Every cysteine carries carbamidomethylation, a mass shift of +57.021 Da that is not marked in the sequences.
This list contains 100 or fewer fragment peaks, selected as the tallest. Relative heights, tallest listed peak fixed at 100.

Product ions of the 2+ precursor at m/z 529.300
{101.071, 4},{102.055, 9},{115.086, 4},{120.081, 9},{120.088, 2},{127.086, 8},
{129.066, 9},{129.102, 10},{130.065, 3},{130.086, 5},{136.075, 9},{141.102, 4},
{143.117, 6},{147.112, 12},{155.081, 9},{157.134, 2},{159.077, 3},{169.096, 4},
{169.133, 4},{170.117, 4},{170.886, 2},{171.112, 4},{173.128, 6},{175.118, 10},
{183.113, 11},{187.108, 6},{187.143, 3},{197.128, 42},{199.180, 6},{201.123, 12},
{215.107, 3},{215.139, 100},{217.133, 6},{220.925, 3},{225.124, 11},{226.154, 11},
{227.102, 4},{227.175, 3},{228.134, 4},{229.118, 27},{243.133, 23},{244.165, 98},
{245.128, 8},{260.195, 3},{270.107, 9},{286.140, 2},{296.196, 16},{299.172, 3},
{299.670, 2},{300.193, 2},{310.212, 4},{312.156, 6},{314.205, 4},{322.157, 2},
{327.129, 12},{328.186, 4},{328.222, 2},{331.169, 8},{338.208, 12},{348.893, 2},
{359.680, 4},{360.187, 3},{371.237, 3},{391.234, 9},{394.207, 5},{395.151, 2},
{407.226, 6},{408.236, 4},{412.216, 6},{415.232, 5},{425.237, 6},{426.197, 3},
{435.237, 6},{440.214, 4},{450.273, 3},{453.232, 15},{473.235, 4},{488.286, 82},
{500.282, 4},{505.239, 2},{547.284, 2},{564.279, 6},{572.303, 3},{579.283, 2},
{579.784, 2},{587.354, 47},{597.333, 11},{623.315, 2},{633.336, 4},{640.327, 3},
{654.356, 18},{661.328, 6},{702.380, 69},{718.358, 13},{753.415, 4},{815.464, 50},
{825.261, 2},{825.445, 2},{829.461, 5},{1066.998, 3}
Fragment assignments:
147.112  y1 +K
244.165  y2 +P
391.234  y3 +F
488.286  y4 +P
587.354  y5 +V
702.380  y6 +D
815.464  y7 +I
408.236  y7^2
243.133  b2 +EI
129.102  y1-18
130.086  y1-17
226.154  y2-18
225.124  b2-18
338.208  b3-18
453.232  b4-18
102.055  a1
215.139  a2
328.222  a3
169.133  int(VP-28)
197.128  int(VP)
199.180  int(II-28)
201.123  int(ID-28)
217.133  int(PF-28)
227.175  int(II)
229.118  int(ID)
245.128  int(PF)
312.156  int(DVP)
328.186  int(IDV)
425.237  int(IDVP)
120.081  imm. F
Possible identities:
  EIIDVPFPK (confidence 99%)
Calculated monoisotopic mass: 1056.5855 Da
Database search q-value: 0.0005
Taxon: Marchantia polymorpha
Order not shown by the fragments: E1-I2

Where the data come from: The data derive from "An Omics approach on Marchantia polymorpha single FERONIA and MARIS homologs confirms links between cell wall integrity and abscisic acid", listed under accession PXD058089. The sample comes from Marchantia polymorpha. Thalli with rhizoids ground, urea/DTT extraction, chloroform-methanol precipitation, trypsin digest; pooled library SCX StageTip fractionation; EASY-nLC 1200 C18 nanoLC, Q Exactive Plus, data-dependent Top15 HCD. Sample details: run type: fraction series; material: thallus with rhizoids; pooled conditions: Tak-1, Tak-2, Mpfer-1, Mpmri-1; extract: strong cation exchange fractionation; fraction: SCX fraction 5. Digestion: trypsin. Instrument: Q Exactive Plus; fragmentation: HCD.